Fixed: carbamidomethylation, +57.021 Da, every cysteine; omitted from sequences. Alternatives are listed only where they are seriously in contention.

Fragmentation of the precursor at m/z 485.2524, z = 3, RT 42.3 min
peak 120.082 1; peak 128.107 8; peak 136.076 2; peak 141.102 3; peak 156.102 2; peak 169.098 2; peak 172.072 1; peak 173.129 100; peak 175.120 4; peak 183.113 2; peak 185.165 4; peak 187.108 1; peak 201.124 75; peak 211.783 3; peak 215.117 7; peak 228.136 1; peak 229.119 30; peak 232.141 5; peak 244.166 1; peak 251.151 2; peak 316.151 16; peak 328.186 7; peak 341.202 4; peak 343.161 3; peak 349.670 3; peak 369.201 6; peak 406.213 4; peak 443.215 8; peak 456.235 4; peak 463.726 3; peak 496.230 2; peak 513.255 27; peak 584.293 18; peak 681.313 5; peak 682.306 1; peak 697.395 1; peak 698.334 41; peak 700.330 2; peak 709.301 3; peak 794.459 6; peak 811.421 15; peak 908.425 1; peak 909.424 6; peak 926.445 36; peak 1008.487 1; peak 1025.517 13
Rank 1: SIDIVDINAGSHGR (0.99)
PTMs: none
Chemical formula: C60H100N20O22
Explained intensity: 90%
Backbone bonds with an ion: 12 of 13
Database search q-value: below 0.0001
Organism: Brucella abortus
Observed mass: 1452.735 Da
Residues the ladder does not order: S1-I2
Fragment ions: [(173.13, "a2"), (175.12, "y1"), (183.11, "b2-H2O"), (201.12, "b2"), (215.12, "y2-NH3"), (228.14, "int. IN"), (229.12, "int. ID"), (232.14, "y2"), (316.15, "b3"), (328.19, "int. DIV"), (343.16, "int. DIN"), (349.67, "y7++"), (369.20, "y3"), (406.21, "y8++"), (443.22, "int. DIVD"), (456.24, "y4"), (463.73, "y9++"), (496.23, "y5-NH3"), (513.26, "y5"), (584.29, "y6"), (681.31, "y7-NH3"), (698.33, "y7"), (811.42, "y8"), (909.42, "y9-NH3"), (926.45, "y9"), (1008.49, "y10-NH3"), (1025.52, "y10")]

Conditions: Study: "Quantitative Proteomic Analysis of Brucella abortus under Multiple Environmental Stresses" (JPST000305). Sampled organism(s): Brucella abortus. Sample details: strain: 104-M; material: cells. Proteolysis: trypsin. Spectrometer: Q Exactive.